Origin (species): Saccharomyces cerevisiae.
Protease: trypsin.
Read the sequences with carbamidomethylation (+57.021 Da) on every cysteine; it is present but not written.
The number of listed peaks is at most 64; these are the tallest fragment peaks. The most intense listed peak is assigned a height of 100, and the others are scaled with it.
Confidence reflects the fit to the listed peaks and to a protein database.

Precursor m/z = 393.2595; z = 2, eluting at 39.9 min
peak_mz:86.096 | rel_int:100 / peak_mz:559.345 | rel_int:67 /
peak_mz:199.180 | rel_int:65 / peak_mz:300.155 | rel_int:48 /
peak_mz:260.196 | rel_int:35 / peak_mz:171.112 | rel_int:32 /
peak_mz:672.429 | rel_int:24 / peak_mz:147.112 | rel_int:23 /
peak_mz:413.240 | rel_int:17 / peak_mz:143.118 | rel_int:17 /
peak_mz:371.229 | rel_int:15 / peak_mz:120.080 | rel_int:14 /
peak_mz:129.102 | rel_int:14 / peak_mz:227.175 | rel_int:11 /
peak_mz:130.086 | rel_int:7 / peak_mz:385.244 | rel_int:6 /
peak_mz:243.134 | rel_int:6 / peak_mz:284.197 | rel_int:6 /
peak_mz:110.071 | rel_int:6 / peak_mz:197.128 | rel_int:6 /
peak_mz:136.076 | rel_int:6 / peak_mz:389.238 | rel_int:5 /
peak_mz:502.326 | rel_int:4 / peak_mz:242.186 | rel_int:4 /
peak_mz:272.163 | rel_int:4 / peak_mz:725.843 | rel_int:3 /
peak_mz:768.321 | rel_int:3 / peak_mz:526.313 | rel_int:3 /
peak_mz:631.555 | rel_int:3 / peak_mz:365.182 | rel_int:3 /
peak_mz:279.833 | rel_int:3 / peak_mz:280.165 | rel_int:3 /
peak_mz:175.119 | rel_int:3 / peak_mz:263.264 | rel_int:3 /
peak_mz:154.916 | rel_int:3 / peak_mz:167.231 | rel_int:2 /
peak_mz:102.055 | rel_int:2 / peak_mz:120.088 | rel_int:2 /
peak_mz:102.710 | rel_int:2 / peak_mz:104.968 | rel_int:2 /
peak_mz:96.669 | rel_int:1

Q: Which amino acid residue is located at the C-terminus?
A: K, that is, lysine.

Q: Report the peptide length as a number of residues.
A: 7 residues.

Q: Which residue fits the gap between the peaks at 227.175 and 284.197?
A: Between the peaks lies a gap of 57.022, matching glycine (G), for which the residue mass is 57.021.

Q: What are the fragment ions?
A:
- imm(L/I), 86.096
- imm(E), 102.055
- y1-H2O, 129.102
- y1-NH3, 130.086
- int LG-CO, 143.118
- y1, 147.112
- int LG, 171.112
- a2, 199.180
- b2, 227.175
- y2-H2O, 242.186
- int LE, 243.134
- y2, 260.196
- b3, 284.197
- int GLE, 300.155
- y3-H2O, 371.229
- y3, 389.238
- int LGLE, 413.240
- y4, 502.326
- y5, 559.345
- y6, 672.429

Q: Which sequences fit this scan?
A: ILGLEIK [fairly confident, 95%]

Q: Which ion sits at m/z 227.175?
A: The ion at m/z 227.175 is b2, corresponding to the first 2 residues (IL), charge 1+.

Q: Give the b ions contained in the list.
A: b2 and b3.

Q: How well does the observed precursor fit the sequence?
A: The theoretical value, m/z 393.2602, yields a relative error of -1.8 ppm.

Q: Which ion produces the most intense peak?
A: The peak at m/z 86.096 is assigned to imm(L/I), which represents the immonium ion of leucine or isoleucine.